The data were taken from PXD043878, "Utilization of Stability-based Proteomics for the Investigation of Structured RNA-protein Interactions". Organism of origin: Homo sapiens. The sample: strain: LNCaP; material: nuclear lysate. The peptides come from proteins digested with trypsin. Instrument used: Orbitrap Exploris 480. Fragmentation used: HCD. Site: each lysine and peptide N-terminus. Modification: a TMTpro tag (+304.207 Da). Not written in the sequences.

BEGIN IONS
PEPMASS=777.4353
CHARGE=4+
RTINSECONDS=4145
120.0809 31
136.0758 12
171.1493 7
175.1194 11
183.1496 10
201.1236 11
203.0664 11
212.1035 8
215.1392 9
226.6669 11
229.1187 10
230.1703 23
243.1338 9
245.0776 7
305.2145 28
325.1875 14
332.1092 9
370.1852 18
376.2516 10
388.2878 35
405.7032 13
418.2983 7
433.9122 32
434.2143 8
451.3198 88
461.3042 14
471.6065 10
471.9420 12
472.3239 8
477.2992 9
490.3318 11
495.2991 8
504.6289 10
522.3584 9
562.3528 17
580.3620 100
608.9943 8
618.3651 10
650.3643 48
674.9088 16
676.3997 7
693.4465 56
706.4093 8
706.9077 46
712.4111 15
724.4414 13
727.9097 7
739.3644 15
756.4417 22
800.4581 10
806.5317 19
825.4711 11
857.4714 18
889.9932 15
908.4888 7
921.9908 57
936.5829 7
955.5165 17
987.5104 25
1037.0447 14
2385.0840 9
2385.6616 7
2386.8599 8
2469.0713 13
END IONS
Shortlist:
  ATM[+15.9949]DAGKLVSDEMVVELIEK (high)
Modifications: oxidation on M3
Elemental formula: C117[13C]21H235N25[15N]6O43S2
Theoretical neutral mass: 3105.7123 Da
Precursor mass error: -0.1 ppm
Explained intensity: 57%
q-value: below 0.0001
Source protein: Adenylate kinase 2, mitochondrial (AK2, P54819)
Protein positions: 66-85
Measured neutral mass: 3105.712 Da
Residues whose order the peaks leave open: M3-D4, A5-K7, S10-D11, V15-E16
Ions assigned: y1 (451.3198); y2 (580.3620); y3 (693.4465); y4 (806.5317); b1 (376.2516); b2 (477.2992); b4 (739.3644); b7^2 (650.3643); b8^2 (706.9077); b9^2 (756.4417); b11^2 (857.4714); b12^2 (921.9908); b13^2 (987.5104); b14^2 (1037.0447); y2-H2O (562.3528); internal VE-CO (201.1236); internal SD (203.0664); internal EL-CO (215.1392); internal VE (229.1187); internal EL (243.1338); internal DE (245.0776); internal SDE (332.1092); internal GK (490.3318); internal DAGK (676.3997); intact tag (305.2145)